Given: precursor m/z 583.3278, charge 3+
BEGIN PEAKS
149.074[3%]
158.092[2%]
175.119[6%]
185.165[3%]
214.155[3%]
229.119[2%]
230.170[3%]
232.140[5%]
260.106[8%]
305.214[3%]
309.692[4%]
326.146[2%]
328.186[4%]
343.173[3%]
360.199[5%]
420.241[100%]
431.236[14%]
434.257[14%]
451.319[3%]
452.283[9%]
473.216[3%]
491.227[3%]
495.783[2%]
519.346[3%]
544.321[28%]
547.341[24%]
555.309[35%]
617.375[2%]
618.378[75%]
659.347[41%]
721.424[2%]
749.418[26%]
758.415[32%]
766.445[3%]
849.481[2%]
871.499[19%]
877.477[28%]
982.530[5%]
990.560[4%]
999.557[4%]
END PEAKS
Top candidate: (+304.21)-EIAMQLVDLAQGR (prob. 0.99)
PTMs: a TMTpro tag on the N-terminus | Calculated monoisotopic mass: 1746.9623 Da | Error: -0.4 ppm | Explained intensity: 67% | Bonds covered: 12 of 12 | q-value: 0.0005 | Protein match: D-3-phosphoglycerate dehydrogenase (PHGDH, A0A9F2QC67) | Position in protein: 304-316 | Species: Python bivittatus | Observed mass: 1746.962 Da | Order not fixed by the main ion series: none
Assigned peaks:
| m/z | ion |
|---|---|
| 158.092 | y1-17 |
| 175.119 | y1 |
| 229.119 | int DL |
| 232.140 | y2 |
| 260.106 | int MQ |
| 305.214 | cleaved tag |
| 328.186 | int LVD |
| 343.173 | y3-17 |
| 360.199 | y3 |
| 431.236 | y4 |
| 434.257 | b1 |
| 519.346 | a2 |
| 544.321 | y5 |
| 547.341 | b2 |
| 618.378 | b3 |
| 659.347 | y6 |
| 721.424 | a4 |
| 749.418 | b4 |
| 758.415 | y7 |
| 849.481 | a5 |
| 871.499 | y8 |
| 877.477 | b5 |
| 982.530 | y9-17 |
| 990.560 | b6 |
| 999.557 | y9 |

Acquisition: Source organism: Python bivittatus. Recorded for this sample: material: heart ventricle tissue; mixed: pooled feeding timepoints (TMT multiplex). The sample was digested using trypsin. Measurements were performed with Q Exactive HF-X as the instrument. Peaks come from MaxQuant's processed lists, in which most multiply charged fragments are given as 1+.